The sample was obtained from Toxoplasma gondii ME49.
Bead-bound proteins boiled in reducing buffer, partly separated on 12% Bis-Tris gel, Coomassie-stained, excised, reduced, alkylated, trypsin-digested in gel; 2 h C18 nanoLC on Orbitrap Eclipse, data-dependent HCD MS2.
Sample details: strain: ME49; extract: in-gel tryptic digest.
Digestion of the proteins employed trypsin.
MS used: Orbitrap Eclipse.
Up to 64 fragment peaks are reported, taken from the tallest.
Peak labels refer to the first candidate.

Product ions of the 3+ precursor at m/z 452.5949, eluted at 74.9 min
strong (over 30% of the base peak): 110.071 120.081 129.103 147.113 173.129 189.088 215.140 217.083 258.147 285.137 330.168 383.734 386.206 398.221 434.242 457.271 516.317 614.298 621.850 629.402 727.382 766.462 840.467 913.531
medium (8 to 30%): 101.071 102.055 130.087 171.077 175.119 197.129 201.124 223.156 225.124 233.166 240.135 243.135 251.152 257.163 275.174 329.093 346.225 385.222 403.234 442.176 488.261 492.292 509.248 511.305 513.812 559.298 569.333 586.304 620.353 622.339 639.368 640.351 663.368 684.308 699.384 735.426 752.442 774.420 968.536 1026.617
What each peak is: 147.113 = y1, 275.174 = y2, 403.234 = y3, 516.317 = y4, 629.402 = y5, 766.462 = y6, 383.734 = y6^2, 913.531 = y7, 457.271 = y7^2, 1026.617 = y8, 513.812 = y8^2, 621.850 = y10^2, 201.124 = b2, 330.168 = b3, 727.382 = b6, 840.467 = b7, 129.103 = y1-H2O, 130.087 = y1-NH3, 257.163 = y2-H2O, 258.147 = y2-NH3, 385.222 = y3-H2O, 386.206 = y3-NH3, 569.333 = y9-H2O^2, 173.129 = a2, 699.384 = a6, 189.088 = internal SE-CO, 215.140 = internal EI-CO, 217.083 = internal SE, 223.156 = internal HL-CO, 225.124 = internal EI-H2O, 243.135 = internal EI, 251.152 = internal HL, 285.137 = internal FH, 398.221 = internal IFH, 511.305 = internal IFHL, 101.071 = imm. Q, 102.055 = imm. E, 110.071 = imm. H, 120.081 = imm. F
Best match: LSEIFHLLQQK (0.99)
Modified residues: none
Formula: C63H102N16O17
Calculated monoisotopic mass: 1354.7609 Da
Precursor mass error: +1.5 ppm
Share of listed intensity explained: 77%
Bond coverage: 10 of 10
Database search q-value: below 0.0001
Organism: Toxoplasma gondii